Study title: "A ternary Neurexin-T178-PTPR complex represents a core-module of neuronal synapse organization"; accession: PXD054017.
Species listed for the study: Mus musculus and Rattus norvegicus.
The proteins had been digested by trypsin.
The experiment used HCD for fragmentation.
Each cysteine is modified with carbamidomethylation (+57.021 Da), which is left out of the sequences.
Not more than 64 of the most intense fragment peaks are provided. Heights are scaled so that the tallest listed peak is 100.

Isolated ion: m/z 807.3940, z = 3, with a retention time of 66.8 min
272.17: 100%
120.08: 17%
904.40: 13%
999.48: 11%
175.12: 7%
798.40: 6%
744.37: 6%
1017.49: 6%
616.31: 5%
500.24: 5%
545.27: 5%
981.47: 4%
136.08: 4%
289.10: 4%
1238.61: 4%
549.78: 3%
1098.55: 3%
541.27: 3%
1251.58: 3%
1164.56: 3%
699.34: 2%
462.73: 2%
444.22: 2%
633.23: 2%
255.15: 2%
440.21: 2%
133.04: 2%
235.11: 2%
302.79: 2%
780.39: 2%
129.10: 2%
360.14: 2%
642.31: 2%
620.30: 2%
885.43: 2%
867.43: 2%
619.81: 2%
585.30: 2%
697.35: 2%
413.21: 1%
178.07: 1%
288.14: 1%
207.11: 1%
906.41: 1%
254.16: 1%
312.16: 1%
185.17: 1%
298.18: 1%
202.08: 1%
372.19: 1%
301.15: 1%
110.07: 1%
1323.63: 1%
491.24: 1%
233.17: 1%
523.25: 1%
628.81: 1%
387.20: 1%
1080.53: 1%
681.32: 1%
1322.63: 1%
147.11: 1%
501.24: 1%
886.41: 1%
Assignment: TPVDQTGVSGGVASFICQATGDPR 0.99
Mods: only the fixed ones; Elemental formula: C101H162N30O37S; Calculated monoisotopic mass: 2419.1438 Da; Error: +6.8 ppm; Intensity explained: 87%; Backbone bonds with an ion: 20 of 23; Residues the ladder does not order: T1-V3
Annotation: imm. F = 120.08, imm. C(cam) = 133.04, y1 = 175.12, internal SGG = 202.08, internal SF-CO = 207.11, internal SF = 235.11, y2-H2O = 254.16, y2-NH3 = 255.15, y2 = 272.17, internal CQ = 289.10, b3 = 298.18, internal QAT = 301.15, internal PVD = 312.16, internal CQA = 360.14, y3 = 387.20, b4 = 413.21, internal PVDQ = 440.21, y4 = 444.22, y9-H2O++ = 500.24, b5-H2O = 523.25, b5 = 541.27, y5 = 545.27, y6 = 616.31, b6 = 642.31, b7-H2O = 681.32, b7 = 699.34, y7 = 744.37, b8-H2O = 780.39, b8 = 798.40, b9-H2O = 867.43, b9 = 885.43, y8 = 904.40, b11-H2O = 981.47, b11 = 999.48, y9 = 1017.49, b12-H2O = 1080.53, b12 = 1098.55, y10 = 1164.56, b14-H2O = 1238.61, y11 = 1251.58, y12 = 1322.63, y12 iso1 = 1323.63